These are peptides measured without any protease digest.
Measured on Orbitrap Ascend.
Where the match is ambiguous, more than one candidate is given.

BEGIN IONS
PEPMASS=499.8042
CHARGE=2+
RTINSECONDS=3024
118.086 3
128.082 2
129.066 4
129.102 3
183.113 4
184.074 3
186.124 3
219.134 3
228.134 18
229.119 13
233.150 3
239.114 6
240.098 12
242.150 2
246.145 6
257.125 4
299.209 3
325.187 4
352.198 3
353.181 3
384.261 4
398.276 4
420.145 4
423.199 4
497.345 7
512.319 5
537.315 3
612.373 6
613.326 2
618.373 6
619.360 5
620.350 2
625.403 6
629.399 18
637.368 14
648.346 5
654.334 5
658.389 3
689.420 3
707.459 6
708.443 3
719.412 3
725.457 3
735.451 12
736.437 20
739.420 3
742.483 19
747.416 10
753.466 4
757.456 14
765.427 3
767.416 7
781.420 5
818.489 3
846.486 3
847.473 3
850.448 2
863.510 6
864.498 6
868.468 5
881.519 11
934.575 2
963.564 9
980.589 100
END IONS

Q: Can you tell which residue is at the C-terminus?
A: Valine, symbol V.

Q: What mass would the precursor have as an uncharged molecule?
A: Using (m/z − 1.00728) × 2, the mass is 997.594 Da.

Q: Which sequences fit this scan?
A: QQIGKVVQV
Estimated confidence: confident, 99%

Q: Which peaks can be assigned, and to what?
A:
y1 118.086
y2-H2O 228.134
y2-NH3 229.119
b2-H2O 239.114
b2-NH3 240.098
y2 246.145
b2 257.125
internal-IGK 299.209
b3-H2O 352.198
b3-NH3 353.181
internal-GKVV 384.261
internal-IGKV 398.276
b5-H2O 537.315
y6-NH3 612.373
y6 629.399
b6-NH3 637.368
y7-NH3 725.457
b7-H2O 735.451
b7-NH3 736.437
y7 742.483
b7 753.466
b8-H2O 863.510
b8-NH3 864.498
b8 881.519